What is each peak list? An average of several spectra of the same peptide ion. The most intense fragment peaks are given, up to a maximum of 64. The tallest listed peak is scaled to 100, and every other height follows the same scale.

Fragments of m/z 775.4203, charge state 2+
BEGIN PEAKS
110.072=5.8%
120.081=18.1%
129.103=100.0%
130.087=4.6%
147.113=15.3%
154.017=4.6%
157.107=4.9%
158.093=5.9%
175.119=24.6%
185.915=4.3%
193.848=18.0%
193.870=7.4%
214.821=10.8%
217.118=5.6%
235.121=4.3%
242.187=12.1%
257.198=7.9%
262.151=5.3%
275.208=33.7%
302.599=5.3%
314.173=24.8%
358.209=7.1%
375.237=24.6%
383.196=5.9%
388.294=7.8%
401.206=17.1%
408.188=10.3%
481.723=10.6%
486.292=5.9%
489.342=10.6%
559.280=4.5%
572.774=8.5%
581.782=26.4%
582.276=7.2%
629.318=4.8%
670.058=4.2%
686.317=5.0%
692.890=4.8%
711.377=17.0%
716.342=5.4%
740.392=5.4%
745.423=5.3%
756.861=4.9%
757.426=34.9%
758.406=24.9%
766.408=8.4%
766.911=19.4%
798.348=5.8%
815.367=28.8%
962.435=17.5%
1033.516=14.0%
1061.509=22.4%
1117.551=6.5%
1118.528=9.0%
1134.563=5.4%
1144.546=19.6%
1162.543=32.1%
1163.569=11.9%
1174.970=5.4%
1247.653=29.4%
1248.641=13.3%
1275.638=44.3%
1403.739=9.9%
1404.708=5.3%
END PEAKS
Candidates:
* RT[+43.0058]AAENEFVTLKK 0.99
Modifications: carbamylation on T2
Order not fixed by the main ion series: R1-N6
Fragment matches:
ion	m/z
imm F	120.08
y1-18	129.10
y1-17	130.09
y1	147.11
internal-LK	242.19
y2-18	257.20
y2	275.21
y3	388.29
b7^2+	408.19
b8^2+	481.72
y4	489.34
b10-18^2+	572.77
b10^2+	581.78
b10^2+ iso1	582.28
b11-18^2+	629.32
b6	686.32
precursor-17^2+	766.91
b7-17	798.35
b7	815.37
b8	962.44
a9	1033.52
b9	1061.51
a10	1134.56
b10-18	1144.55
b10	1162.54
a11	1247.65
a11 iso1	1248.64
b11	1275.64
b12	1403.74

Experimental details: The sample was obtained from Escherichia coli. Note that fragmentation was by HCD.